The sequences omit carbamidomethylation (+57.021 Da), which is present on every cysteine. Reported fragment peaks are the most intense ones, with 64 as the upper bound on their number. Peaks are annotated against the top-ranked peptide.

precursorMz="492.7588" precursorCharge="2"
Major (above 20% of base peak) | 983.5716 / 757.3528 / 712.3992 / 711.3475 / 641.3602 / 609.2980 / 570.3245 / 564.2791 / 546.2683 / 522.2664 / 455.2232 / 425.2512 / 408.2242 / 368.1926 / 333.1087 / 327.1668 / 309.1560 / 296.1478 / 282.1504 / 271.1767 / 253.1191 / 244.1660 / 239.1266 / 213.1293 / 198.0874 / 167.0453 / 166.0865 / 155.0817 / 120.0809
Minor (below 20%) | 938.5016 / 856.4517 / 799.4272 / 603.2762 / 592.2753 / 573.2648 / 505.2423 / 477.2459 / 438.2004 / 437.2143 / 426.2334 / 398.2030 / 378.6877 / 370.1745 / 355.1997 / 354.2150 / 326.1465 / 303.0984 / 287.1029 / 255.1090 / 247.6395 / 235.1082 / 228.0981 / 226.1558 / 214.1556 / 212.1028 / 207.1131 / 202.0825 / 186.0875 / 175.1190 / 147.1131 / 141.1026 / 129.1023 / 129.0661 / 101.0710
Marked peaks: 101.0710 = a2, 129.0661 = b2, 129.1023 = y1-18, 147.1131 = y1, 186.0875 = b3, 226.1558 = y2-18, 244.1660 = y2, 255.1090 = b4-18, 326.1465 = b5-18, 354.2150 = y3-18, 355.1997 = y3-17, 570.3245 = y5, 641.3602 = y6, 712.3992 = y7, 799.4272 = y8, 856.4517 = y9
Proposed peptides:
* AGGSAAPTQPK, 99%
Mods: none | Chemical formula: C41H69N13O15 | Share of listed intensity explained: 20% | Bond coverage: 7 of 10 | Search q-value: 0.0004 | Source protein: H1.10 linker histone (H1f10, A0A991ENW0) | Location: 75-85 | Observed mass: 983.503 Da

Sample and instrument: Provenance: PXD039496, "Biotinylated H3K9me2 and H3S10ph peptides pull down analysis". Species of origin: Mus musculus. Recorded for this sample: strain: EGFP-SSC cell line; material: spermatogonial stem cell lysate; treatment: H3S10ph peptide bait; time: 48 h differentiation co-culture; extract: biotin-streptavidin peptide pull-down, on-bead digest. Protease for the digest: trypsin. The instrument in this experiment was Orbitrap Fusion Lumos. Note that fragments of known charge are reported as if singly charged.